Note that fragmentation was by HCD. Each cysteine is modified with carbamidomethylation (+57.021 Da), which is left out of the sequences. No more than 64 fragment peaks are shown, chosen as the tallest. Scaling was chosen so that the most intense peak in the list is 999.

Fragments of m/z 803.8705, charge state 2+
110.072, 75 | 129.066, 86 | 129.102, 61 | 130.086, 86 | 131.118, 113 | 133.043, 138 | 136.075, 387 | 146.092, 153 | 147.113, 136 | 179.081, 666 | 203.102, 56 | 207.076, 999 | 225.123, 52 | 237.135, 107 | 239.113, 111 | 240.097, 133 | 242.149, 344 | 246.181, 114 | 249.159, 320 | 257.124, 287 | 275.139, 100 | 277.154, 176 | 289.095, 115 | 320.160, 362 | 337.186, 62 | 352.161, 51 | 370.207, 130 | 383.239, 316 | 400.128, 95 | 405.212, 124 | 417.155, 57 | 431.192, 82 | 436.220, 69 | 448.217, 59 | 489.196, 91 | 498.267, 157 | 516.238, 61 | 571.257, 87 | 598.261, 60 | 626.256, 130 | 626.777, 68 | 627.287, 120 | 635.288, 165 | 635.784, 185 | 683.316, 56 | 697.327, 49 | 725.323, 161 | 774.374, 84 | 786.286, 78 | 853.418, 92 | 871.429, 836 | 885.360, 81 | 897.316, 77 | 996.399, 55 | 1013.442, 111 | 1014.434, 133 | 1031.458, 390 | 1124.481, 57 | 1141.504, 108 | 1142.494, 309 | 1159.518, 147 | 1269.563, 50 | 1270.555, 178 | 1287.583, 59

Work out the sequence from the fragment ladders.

The neutral mass of the precursor (m/z 803.8705, 2+) is 1605.726 Da.

y series, reading in from the C-terminus, initial value water plus a proton (19.018):
y1 147.113: +128.095 = K
y2 246.181: +99.068 = V
y3 383.239: +137.058 = H
y4 498.267: +115.028 = D
y6 774.374: +276.107 = a gap that could be E + F
y7 871.429: +97.055 = P
y8 1031.458: +160.029 = C(+57.02)
y9 1159.518: +128.060 = Q
y10 1287.583: +128.065 = Q
Between the last y ion and the whole peptide (MH+): 319.15 = a gap that could be R + Y

b series, read from the N-terminus, beginning at a proton (1.007):
b1 207.076: +206.069 = Y with the terminal +43.01
b2 320.160: +113.084 = L/I
b3 448.217: +128.057 = Q

These steps get as far as (carb)-YLQQCP{276.107}DHVK, leaving the gaps open. L stands for leucine or isoleucine, which have the same mass.

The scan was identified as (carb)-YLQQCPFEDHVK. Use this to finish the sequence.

FE weighs 276.111, for the gap of 276.107.
Total: 1605.725 Da calculated, 1605.726 Da from the precursor.

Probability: 0.99
Peak labels: 110.072 immonium H, 129.102 y1-H2O, 130.086 y1-NH3, 133.043 immonium C(cam), 136.075 immonium Y, 147.113 y1, 179.081 a1, 207.076 b1, 237.135 internal HV, 242.149 internal LQ, 246.181 y2, 257.124 internal QQ, 289.095 internal QC, 320.160 b2, 352.161 internal DHV, 370.207 internal LQQ, 383.239 y3, 417.155 internal QQC, 431.192 b3-NH3, 436.220 y7^2, 448.217 b3, 489.196 internal PFED, 498.267 y4, 516.238 y8^2, 571.257 y9-H2O^2, 626.256 internal PFEDH, 635.288 y10-H2O^2, 635.784 y10-NH3^2, 725.323 internal PFEDHV, 774.374 y6, 853.418 y7-H2O, 871.429 y7, 1013.442 y8-H2O, 1014.434 y8-NH3, 1031.458 y8, 1141.504 y9-H2O, 1142.494 y9-NH3, 1159.518 y9, 1269.563 y10-H2O, 1270.555 y10-NH3, 1287.583 y10